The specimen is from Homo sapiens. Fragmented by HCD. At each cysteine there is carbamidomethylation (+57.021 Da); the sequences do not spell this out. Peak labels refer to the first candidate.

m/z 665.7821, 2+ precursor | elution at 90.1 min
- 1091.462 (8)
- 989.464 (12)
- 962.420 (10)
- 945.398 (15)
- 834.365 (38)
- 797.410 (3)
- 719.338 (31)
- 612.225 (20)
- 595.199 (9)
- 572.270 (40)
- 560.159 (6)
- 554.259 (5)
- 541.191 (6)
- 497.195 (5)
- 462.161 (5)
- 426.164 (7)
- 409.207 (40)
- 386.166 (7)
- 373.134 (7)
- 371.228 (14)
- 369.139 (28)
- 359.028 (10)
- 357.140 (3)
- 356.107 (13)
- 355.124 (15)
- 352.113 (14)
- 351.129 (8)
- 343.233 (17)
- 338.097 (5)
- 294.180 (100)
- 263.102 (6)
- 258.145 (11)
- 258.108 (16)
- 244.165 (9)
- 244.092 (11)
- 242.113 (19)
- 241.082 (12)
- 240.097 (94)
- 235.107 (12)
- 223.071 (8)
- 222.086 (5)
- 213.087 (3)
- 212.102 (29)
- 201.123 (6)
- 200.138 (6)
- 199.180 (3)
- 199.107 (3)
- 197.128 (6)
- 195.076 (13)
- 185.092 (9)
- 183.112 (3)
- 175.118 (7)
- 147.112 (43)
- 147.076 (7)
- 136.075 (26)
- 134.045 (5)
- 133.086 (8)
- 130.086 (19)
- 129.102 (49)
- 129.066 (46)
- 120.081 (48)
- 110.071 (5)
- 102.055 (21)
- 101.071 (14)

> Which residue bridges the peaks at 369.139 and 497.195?
The gap comes to 128.056. The residue that fits is glutamine (Q), residue mass 128.059.

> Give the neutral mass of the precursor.
The neutral mass is 1329.550 Da, from (m/z − 1.00728) × 2.

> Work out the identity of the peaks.
147.112 y1 +K
294.180 y2 +F
409.207 y3 +D
572.270 y4 +Y
719.338 y5 +F
834.365 y6 +D
962.420 y7 +Q
1091.462 y8 +E
240.097 b2 +(-17.03)-QQ
369.139 b3 +E
497.195 b4 +Q
612.225 b5 +D
129.102 y1-18
130.086 y1-17
554.259 y4-18
945.398 y7-17
222.086 b2-18
223.071 b2-17
351.129 b3-18
352.113 b3-17
595.199 b5-17
212.102 a2
235.107 int(DF-28)
244.092 int(QD)
258.108 int(QE)
263.102 int(DF)
355.124 int(EQD-18)
373.134 int(EQD)
386.166 int(QEQ)
426.164 int(DFY)
541.191 int(DFYD)
101.071 immonium Q
102.055 immonium E
120.081 immonium F
136.075 immonium Y

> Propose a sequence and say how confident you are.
{"(-17.03)-QQEQDFYDFK": "99%"}

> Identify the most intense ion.
At m/z 294.180: y2, corresponding to the last 2 residues (FK), charge 1+.

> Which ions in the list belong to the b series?
b2, b3, b4 and b5.

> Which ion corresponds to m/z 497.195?
m/z 497.195 is labelled b4, which refers to the first 4 residues (QQEQ), charge 1+.